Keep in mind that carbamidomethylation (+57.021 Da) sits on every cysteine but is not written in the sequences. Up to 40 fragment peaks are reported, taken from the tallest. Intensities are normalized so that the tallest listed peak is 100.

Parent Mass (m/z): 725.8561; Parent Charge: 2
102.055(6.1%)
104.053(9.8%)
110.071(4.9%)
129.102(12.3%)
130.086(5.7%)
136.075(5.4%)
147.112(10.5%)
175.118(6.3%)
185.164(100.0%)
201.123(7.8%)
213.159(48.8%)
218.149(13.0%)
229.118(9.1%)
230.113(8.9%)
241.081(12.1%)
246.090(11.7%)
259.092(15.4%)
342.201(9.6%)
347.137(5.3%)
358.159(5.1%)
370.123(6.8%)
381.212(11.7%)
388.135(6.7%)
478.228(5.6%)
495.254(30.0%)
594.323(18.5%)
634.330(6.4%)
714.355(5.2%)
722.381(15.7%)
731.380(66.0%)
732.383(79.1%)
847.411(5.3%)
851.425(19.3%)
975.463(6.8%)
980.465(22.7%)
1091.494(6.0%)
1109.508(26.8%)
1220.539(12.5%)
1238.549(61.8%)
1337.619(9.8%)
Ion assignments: y(1) at 147.11, y(2) at 218.15, y(3) at 381.21, y(4) at 495.25, y(5) at 594.32, y(6) at 722.38, y(7) at 851.43, y(8) at 980.47, y(9) at 1109.51, y(10) at 1238.55, y(11) at 1337.62, b(2) at 213.16, b(3) at 342.20, y(1)-18 at 129.10, y(1)-17 at 130.09, y(2)-17 at 201.12, y(4)-17 at 478.23, y(9)-18 at 1091.49, y(10)-18 at 1220.54, a(2) at 185.16, int VE at 229.12, int EE-18 at 241.08, int EE at 259.09, int VEE at 358.16, int EEE-18 at 370.12, int EEE at 388.14, E immonium at 102.06, Y immonium at 136.08
Peptide: IVEEEEQVNYAK
Confidence: 99%
Mods: none
Chemical formula: C63H99N15O24
Calculated monoisotopic mass: 1449.6987 Da
Precursor mass error: -0.8 ppm
Intensity explained: 70%
Cleavages seen: 11 of 11
Order not shown by the fragments: none

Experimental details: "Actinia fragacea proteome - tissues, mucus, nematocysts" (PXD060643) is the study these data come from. Sample from Actinia fragacea. Enzyme: trypsin. Measurements were performed with Q Exactive HF as the instrument.